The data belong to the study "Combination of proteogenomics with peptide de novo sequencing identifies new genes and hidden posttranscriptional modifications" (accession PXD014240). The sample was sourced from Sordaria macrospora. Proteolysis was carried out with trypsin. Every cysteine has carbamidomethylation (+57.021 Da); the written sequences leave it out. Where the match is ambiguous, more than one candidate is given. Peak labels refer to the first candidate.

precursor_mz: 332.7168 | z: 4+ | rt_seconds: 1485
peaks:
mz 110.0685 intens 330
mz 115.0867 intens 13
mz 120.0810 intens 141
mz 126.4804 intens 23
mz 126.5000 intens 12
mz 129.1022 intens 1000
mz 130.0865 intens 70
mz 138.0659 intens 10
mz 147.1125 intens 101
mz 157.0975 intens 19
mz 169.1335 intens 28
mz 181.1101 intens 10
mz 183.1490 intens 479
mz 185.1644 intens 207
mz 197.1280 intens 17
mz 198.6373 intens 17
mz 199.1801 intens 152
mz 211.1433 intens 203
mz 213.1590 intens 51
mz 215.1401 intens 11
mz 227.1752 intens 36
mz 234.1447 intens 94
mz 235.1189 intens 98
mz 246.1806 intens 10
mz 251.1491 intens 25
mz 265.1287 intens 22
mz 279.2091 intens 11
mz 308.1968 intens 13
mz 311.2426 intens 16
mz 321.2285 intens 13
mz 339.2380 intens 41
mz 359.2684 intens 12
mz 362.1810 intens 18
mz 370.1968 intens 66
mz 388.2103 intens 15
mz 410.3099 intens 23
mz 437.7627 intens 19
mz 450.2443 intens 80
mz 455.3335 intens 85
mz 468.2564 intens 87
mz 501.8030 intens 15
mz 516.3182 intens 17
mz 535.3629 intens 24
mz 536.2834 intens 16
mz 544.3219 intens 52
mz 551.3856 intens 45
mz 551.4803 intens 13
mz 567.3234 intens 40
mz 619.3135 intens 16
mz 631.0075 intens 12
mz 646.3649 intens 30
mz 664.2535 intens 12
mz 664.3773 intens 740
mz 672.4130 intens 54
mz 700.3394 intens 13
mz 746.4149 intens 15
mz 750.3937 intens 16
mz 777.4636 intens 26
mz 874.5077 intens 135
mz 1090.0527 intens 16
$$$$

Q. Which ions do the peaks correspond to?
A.
  147.1125 y1
  234.1447 y2
  468.2564 y4
  567.3234 y5
  664.3773 y6
  777.4636 y7
  874.5077 y8
  437.7627 y8++
  501.8030 y9++
  227.1752 b2
  551.3856 b5
  129.1022 y1-H2O
  130.0865 y1-NH3
  157.0975 y3-H2O++
  450.2443 y4-H2O
  646.3649 y6-H2O
  199.1801 a2
  169.1335 internal-PV-CO
  183.1490 internal-PL-CO
  185.1644 internal-LV-CO
  197.1280 internal-PV
  211.1433 internal-PL
  213.1590 internal-LV
  235.1189 internal-HP
  308.1968 internal-PLP
  339.2380 internal-KPL
  544.3219 internal-PLPVH
  110.0685 H immonium

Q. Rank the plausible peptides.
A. ILVKPLPVHPSK (99%)

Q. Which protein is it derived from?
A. Uncharacterized protein (SMACR_06019, A0A8S8ZE24), residues 219 to 230.

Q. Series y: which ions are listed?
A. y1, y2, y4, y5, y6, y7, y8 and y9.

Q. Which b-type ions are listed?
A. b2 and b5.

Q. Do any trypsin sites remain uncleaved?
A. None were missed.